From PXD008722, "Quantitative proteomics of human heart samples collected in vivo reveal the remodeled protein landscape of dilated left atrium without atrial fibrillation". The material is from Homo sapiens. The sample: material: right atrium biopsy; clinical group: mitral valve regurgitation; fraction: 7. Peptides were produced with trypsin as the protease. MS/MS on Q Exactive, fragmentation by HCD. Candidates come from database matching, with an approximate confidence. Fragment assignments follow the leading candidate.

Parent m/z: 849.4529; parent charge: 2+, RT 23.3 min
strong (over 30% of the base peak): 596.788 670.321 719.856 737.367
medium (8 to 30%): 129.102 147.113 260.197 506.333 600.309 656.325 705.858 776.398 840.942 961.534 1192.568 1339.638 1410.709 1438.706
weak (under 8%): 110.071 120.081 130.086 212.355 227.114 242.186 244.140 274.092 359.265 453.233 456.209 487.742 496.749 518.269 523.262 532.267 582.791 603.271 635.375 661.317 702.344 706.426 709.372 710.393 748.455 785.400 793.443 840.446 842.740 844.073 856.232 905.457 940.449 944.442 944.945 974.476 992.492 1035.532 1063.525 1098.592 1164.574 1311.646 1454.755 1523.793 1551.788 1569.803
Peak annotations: 670.321 b12(2+), 596.788 b11(2+), 719.856 b13(2+), 737.367 b6, 260.197 y2, 1438.706 b13, 1192.568 b11, 776.398 b14(2+), 961.534 y9, 1410.709 a13, 1339.638 b12, 840.942 p-NH3(2+), 147.113 y1, 600.309 b5, 506.333 y4, 129.102 y1-H2O, 523.262 b10-H2O(2+), 359.265 y3, 532.267 b10(2+), 453.233 b8(2+), 905.457 b8, 840.446 p-H2O(2+), 1551.788 b14, 496.749 b9(2+), 130.086 y1-NH3, 1063.525 b10, 1098.592 y10, 1311.646 a12, 242.186 y2-H2O, 120.081 immonium F, 793.443 y7, 709.372 a6, 1523.793 a14, 110.071 immonium H, 661.317 b12-H2O(2+), 1164.574 a11, 487.742 b9-H2O(2+), 992.492 b9, 974.476 b9-H2O, 635.375 y5, 456.209 internal-PASAE, 1454.755 y13, 244.140 b2, 227.114 b2-NH3, 1035.532 a10
Call: SRVQEHPASAEFVLK
Conf.: almost certain, 99%
Modified residues: none; Chemical formula: C75H120N22O23; Mass error: +0.9 ppm; Bond coverage: 10 of 14; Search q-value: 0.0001; Protein match: Ubiquinone biosynthesis O-methyltransferase, mitochondrial (COQ3, Q9NZJ6); Species: Homo sapiens; Residues the ladder does not order: S1-R2, V3-E5, P7-A8